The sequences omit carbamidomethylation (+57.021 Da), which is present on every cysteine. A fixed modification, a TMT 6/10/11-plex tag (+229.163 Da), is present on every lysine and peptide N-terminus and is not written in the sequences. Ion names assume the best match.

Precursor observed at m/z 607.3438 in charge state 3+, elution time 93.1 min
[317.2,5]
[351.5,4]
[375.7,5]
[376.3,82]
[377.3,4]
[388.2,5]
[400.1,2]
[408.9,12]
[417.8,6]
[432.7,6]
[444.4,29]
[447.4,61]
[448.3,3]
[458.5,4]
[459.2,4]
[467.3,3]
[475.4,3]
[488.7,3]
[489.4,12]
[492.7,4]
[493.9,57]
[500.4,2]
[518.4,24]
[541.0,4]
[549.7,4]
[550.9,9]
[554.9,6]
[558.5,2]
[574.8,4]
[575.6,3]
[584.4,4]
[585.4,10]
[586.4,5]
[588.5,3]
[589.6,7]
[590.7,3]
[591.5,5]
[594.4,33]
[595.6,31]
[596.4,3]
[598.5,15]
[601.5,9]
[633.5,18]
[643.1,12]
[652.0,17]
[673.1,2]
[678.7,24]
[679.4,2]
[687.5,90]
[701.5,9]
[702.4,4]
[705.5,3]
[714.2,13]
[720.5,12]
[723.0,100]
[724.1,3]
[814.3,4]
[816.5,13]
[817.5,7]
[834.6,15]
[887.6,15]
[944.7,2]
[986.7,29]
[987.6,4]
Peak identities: 723.0 [b13++], 687.5 [b12++], 376.3 [y1+], 447.4 [y2+], 493.9 [b8++], 594.4 [b10++], 986.7 [b8+], 444.4 [b7++], 518.4 [y3+], 678.7 [b12-H2O++], 633.5 [y4+], 652.0 [b11++], 887.6 [b7+], 834.6 [y6+], 714.2 [b13-H2O++], 816.5 [b6+], 720.5 [y5+], 489.4 [b3+], 408.9 [b6++ or y6-H2O++], 643.1 [b11-H2O++], 585.4 [b10-H2O++ or b4-NH3+], 701.5 [b5+], 550.9 [b9++], 417.8 [y6++], 584.4 [b4-H2O+], 377.3 [y1+ isotope], 987.6 [b8+ isotope], 448.3 [y2+ isotope], 467.3 [y7++], 500.4 [y3-H2O+]
Proposed sequence: ATSLVDAVNSDAAK 0.99
Cleavages seen: 10 of 13
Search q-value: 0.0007
Protein: Tyrosine-protein kinase ABL1 (ABL1, P00519)
Residues: 934-947
Precursor neutral mass: 1819.010 Da
Stretches of unproven order: A1-S3, L4-V5

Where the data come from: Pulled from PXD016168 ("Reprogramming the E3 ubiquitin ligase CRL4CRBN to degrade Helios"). Biological source: Homo sapiens. Experimental condition: run type: fraction series; strain: Jurkat; material: cells; health: T-cell acute lymphoblastic leukemia cell line; time: 4 hours; tmt channels: vehicle (DMSO) x3, ALV1 1 µM, ALV2 1 µM; fraction: 18. The peptides result from digestion with trypsin. Recorded with CID fragmentation (instrument: Orbitrap Fusion Lumos). Fragment masses are of low resolution, good to about 0.5 m/z.